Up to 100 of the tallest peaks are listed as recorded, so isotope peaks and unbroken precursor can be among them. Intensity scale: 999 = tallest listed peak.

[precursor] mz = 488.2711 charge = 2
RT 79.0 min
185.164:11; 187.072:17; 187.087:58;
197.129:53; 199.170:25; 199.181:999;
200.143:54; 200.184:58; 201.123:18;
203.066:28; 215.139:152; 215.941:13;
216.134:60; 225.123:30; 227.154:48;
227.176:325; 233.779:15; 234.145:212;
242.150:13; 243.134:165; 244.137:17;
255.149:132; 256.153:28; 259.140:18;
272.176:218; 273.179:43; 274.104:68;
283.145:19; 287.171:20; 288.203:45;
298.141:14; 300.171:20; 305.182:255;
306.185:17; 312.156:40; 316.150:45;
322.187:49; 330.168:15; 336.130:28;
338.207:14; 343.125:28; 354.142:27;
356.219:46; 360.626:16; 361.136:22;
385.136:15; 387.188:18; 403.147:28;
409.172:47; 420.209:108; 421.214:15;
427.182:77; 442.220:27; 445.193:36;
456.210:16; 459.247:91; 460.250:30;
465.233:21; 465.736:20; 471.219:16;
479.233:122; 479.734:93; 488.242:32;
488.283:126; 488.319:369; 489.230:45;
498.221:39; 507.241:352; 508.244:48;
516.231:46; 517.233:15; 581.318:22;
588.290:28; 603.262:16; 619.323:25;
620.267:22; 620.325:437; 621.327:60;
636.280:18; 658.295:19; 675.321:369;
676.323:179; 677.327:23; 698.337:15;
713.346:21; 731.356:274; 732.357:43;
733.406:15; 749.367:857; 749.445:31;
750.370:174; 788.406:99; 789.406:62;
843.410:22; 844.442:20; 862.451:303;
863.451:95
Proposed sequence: LLELSDASK (firm, 99%)
Molecular formula: C42H74N10O16; Explained intensity: 63%; Bonds covered: 7 of 8; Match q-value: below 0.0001; From protein: Uncharacterized protein (CT1711, Q8KBS2); Location: 10-18; Species: Chlorobaculum tepidum; Order taken from the database: S8-K9
Identified fragments:
- a2, 199.18
- y7, 749.37
- y6, 620.33
- y5, 507.24
- b2, 227.18
- y8, 862.45
- y7-H2O, 731.36
- y3, 305.18
- y2, 234.15
- y7 isotope, 750.37
- internal LE, 243.13
- internal LE-CO, 215.14
- y4, 420.21
- y8 isotope, 863.45
- internal SDA, 274.10
- y2-H2O, 216.13
- y6 isotope, 621.33
- a2 isotope, 200.18
- y5 isotope, 508.24
- b3, 356.22
- internal LSD, 316.15
- y7-H2O isotope, 732.36
- internal ELS-H2O, 312.16
- internal ELSD, 445.19
- internal LE-H2O, 225.12
- internal SD, 203.07
- internal SDAS, 361.14
- y3-H2O, 287.17
- y8-H2O, 844.44
- internal LSDA, 387.19
- internal LS, 201.12
- internal DA, 187.07
- internal LE isotope, 244.14
- y3 isotope, 306.19
- y4 isotope, 421.21
- internal ELS, 330.17
- b3-H2O, 338.21
- internal LSD-H2O, 298.14

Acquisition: The sample under study is from Chlorobaculum tepidum TLS. Sample details: material: whole cell lysate; time: 20 hours post incubation. Digestion: trypsin. Method used for fragmentation: HCD.